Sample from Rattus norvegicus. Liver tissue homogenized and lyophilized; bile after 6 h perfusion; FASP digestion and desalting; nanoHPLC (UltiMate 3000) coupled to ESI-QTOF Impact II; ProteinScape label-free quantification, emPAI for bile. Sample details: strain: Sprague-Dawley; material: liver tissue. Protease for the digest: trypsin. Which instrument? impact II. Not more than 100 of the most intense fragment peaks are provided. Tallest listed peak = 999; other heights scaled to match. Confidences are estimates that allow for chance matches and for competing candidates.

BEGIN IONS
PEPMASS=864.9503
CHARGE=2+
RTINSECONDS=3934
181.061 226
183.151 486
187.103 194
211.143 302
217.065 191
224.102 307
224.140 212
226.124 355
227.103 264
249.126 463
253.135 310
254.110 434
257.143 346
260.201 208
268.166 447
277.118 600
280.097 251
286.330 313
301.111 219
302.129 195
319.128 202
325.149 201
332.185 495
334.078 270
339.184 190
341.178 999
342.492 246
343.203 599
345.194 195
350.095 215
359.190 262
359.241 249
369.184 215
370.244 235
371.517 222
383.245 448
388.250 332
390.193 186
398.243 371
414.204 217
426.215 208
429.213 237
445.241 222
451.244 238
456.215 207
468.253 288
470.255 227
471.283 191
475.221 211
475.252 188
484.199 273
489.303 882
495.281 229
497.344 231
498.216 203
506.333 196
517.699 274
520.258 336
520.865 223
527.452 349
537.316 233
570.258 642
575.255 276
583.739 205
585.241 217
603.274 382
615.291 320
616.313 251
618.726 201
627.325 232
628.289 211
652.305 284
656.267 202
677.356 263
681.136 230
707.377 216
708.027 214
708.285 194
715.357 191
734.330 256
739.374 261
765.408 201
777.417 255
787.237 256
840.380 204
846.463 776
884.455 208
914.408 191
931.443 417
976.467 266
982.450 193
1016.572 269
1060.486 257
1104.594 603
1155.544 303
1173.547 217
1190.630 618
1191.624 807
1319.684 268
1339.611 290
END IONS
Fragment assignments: y2 = 260.201 | y3 = 388.250 | y4 = 489.303 | y7 = 846.463 | y9 = 1016.572 | y11 = 1190.630 | y12 = 1319.684 | y14++ = 765.408 | y3-H2O = 370.244 | y4-H2O = 471.283 | y11 iso1 = 1191.624
Top hit: AAGPLESSGIEEVTQLK
Probability correct: 90%
Precursor mass error: -4.7 ppm
Explained intensity: 16%
From protein: Ribosome-binding protein 1 (Rrbp1, F1M853)
Organism: Rattus norvegicus
Measured neutral mass: 1727.886 Da